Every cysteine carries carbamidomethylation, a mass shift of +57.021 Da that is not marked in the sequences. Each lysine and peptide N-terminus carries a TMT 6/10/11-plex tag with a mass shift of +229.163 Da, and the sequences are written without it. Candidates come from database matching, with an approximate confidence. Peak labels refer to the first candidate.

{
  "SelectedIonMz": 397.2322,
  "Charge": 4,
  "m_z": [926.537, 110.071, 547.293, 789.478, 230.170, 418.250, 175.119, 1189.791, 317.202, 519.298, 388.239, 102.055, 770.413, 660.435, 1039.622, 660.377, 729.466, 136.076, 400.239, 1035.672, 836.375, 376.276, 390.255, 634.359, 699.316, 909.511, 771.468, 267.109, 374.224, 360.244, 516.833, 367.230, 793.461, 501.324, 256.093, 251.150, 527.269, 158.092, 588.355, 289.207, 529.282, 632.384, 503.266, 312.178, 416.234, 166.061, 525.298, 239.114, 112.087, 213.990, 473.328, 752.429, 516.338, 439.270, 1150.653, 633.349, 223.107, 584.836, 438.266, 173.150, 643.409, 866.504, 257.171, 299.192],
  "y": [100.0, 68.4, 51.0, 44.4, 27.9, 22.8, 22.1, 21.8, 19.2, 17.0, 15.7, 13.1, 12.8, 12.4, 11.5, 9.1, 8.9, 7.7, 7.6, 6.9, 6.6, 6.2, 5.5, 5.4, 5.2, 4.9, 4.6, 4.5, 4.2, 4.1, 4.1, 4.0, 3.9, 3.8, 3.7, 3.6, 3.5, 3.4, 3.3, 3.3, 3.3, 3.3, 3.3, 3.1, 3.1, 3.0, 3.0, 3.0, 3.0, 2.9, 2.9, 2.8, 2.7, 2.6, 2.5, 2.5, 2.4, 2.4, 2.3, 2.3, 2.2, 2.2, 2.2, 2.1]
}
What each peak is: 175.119 y1 +R; 660.435 y3 +QK; 789.478 y4 +E; 926.537 y5 +H; 1039.622 y6 +I; 584.836 y7^2 +E; 317.202 b1 +S; 418.250 b2 +T; 547.293 b3 +E; 660.377 b4 +I; 158.092 y1-NH3; 643.409 y3-NH3; 771.468 y4-H2O; 909.511 y5-NH3; 1150.653 y7-H2O; 400.239 b2-H2O; 529.282 b3-H2O; 289.207 a1; 390.255 a2; 519.298 a3; 632.384 a4; 793.461 prec^2; 239.114 int. HE-CO; 251.150 int. IH; 267.109 int. HE; 752.429 int. HEQK; 102.055 immonium E; 110.071 immonium H; 112.087 immonium R-NH3; 230.170 tag ion
Best match: STEIHEQKR (prob. 99%)
Chemical formula: C62[13C]8H118N18[15N]2O21
Calculated mass: 1584.8989 Da
Matched intensity: 74%
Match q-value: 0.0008

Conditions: The sample derives from Homo sapiens. Sample details: material: esophageal biopsy; multiplexed: Barrett's esophagus, paired adjacent normal and non-Barrett's control biopsies. Peptides were produced with trypsin as the protease. Instrument | Q Exactive HF-X. The peak lists were processed by MaxQuant, which moves fragments of known charge to their 1+ m/z.